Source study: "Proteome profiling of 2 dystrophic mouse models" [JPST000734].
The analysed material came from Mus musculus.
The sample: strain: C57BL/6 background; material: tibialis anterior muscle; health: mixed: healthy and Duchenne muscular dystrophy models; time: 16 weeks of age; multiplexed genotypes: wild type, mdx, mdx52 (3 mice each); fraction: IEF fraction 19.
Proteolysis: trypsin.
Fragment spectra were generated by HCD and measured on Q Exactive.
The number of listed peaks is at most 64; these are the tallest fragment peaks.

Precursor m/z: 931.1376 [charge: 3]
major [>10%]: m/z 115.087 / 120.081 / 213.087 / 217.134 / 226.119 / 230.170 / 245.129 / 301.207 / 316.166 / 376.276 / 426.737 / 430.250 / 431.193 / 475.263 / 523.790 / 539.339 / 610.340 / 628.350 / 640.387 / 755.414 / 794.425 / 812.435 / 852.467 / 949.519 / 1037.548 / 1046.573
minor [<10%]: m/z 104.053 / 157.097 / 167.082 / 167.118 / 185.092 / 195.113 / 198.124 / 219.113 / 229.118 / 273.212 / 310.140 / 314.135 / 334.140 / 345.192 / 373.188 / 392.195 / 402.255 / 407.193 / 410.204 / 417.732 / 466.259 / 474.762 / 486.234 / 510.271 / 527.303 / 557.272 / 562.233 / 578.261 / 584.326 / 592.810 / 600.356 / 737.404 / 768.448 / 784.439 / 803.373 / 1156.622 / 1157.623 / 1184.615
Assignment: [TMT6plex]-AEPTPSPQFPFADMPPPDTYK[TMT6plex]
Match confidence: very strong, 99%
Modified residues: a TMT 6/10/11-plex tag on the N-terminus and a TMT 6/10/11-plex tag on K21
Calculated mass: 2790.3980 Da
Precursor mass error: -2.5 ppm
From protein: Titin (Ttn, A2ASS6)
Residues: 874-894
Protein's organism: Mus musculus
Neutral mass: 2790.391 Da
Marked peaks: immonium M = 104.053; immonium F = 120.081; PS-28 internal = 157.097; PS-18 internal = 167.082; PP-28 internal = 167.118; PS internal = 185.092; PP internal = 195.113; PQ-28 internal = 198.124; PD internal = 213.087; FP-28 internal = 217.134; FA internal = 219.113; PQ internal = 226.119; whole tag = 230.170; FP internal = 245.129; a1 = 273.212; b1 = 301.207; PPD internal = 310.140; PDT internal = 314.135; PFA internal = 316.166; FAD internal = 334.140; PQF internal = 373.188; y1 = 376.276; FPF internal = 392.195; a2 = 402.255; PPPD internal = 407.193; PSPQ internal = 410.204; y5-18^2+ = 417.732; y5^2+ = 426.737; b2 = 430.250; PFAD internal = 431.193; y6-18^2+ = 466.259; y6^2+ = 475.263; y7^2+ = 523.790; b3 = 527.303; y2 = 539.339; PSPQF internal = 557.272; PFADM internal = 562.233; a4 = 600.356; b4-18 = 610.340; b4 = 628.350; y3 = 640.387; y4-18 = 737.404; y4 = 755.414; a6 = 784.439; b6-18 = 794.425; b6 = 812.435; y5 = 852.467; y6 = 949.519; b8 = 1037.548; y7 = 1046.573; a9 = 1156.622; a9 isotope = 1157.623; b9 = 1184.615